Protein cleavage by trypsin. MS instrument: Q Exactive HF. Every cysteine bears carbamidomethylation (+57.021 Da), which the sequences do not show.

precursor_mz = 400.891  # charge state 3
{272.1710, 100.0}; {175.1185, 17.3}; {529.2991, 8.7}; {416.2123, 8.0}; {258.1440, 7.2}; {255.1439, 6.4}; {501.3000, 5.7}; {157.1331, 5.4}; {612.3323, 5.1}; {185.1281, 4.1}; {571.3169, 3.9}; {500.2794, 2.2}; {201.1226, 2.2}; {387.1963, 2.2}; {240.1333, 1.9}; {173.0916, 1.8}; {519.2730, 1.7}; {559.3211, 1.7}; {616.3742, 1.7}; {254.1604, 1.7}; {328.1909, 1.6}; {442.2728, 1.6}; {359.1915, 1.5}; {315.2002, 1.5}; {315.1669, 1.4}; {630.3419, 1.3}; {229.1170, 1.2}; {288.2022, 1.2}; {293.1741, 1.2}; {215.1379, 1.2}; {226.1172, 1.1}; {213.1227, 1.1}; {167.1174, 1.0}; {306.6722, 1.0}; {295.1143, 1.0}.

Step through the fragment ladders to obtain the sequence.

Converting the precursor at m/z 400.891 (3+) to neutral mass gives 1199.651 Da.

y ladder as read from the C-terminus, with water plus a proton (19.018) as the base:
y1 175.1185: +156.1007 = R
y2 272.1710: +97.0525 = P
y3 387.1963: +115.0253 = D
y4 500.2794: +113.0831 = L/I
y5 571.3169: +71.0375 = A
MH+ exceeds the last y ion by 629.34, corresponding to an unread stretch

b series, read from the N-terminus, starting from a proton (1.007):
b2 258.1440: +257.1367 = a gap (could be E + K, or R + T, in either order)
b3 359.1915: +101.0475 = T
b4 416.2123: +57.0208 = G
b5 529.2991: +113.0868 = L/I
b6 630.3419: +101.0428 = T

These steps get as far as (257.1367 Da)TGLTALDPR, leaving the gaps open. Each L may be isoleucine.

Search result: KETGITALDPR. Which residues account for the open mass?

The gap of 257.1367 is KE, calculated 257.138.
Peptide mass: 1199.651 Da (calculated).

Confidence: very high, 99%
Identified fragments: 157.1331 = int. AL-CO; 173.0916 = int. TA; 175.1185 = y1; 185.1281 = int. AL; 201.1226 = int. LD-CO; 215.1379 = int. IT; 229.1170 = int. LD; 240.1333 = b2-H2O; 254.1604 = y2-H2O; 255.1439 = y2-NH3; 258.1440 = b2; 272.1710 = y2; 306.6722 = b6-H2O²⁺; 359.1915 = b3; 387.1963 = y3; 416.2123 = b4; 500.2794 = y4; 501.3000 = a5; 529.2991 = b5; 571.3169 = y5; 612.3323 = b6-H2O; 630.3419 = b6